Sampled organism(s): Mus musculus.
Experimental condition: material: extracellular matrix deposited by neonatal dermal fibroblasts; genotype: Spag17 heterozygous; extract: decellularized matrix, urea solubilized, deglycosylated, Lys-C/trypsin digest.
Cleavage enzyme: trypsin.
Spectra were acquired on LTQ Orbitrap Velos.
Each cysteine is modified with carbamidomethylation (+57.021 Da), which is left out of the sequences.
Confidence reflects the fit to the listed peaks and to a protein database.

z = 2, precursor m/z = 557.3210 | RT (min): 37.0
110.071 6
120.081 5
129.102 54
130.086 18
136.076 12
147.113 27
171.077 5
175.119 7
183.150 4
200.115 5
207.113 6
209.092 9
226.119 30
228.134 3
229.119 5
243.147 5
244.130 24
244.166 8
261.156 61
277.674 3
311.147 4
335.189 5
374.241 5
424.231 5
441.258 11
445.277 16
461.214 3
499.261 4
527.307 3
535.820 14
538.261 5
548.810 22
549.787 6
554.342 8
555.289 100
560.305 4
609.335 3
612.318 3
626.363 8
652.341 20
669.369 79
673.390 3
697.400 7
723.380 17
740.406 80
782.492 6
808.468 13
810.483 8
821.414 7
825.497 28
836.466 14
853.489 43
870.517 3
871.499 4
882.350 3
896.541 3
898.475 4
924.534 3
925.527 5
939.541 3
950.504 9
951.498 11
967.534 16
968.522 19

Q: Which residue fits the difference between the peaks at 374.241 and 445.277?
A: The spacing comes out at 71.036. That corresponds to alanine (A), residue mass 71.037.

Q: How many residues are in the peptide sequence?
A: Residue count: 9.

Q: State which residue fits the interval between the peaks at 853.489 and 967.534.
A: The gap is 114.045, which matches asparagine (N), residue mass 114.043.

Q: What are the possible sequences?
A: (carb)-RQIIDAINK
Chance of being right: 85%

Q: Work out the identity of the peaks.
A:
147.113,y1
261.156,y2
374.241,y3
445.277,y4
560.305,y5
673.390,y6
200.115,b1
441.258,b3
554.342,b4
277.674,b4^2+
669.369,b5
335.189,b5^2+
740.406,b6
853.489,b7
967.534,b8
129.102,y1-H2O
130.086,y1-NH3
243.147,y2-H2O
244.130,y2-NH3
311.147,b2-NH3
424.231,b3-NH3
652.341,b5-NH3
723.380,b6-NH3
836.466,b7-NH3
950.504,b8-NH3
825.497,a7
939.541,a8
548.810,precursor-NH3^2+
228.134,IN internal
229.119,ID internal

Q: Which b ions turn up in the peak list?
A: b1, b3, b4, b5, b6, b7 and b8.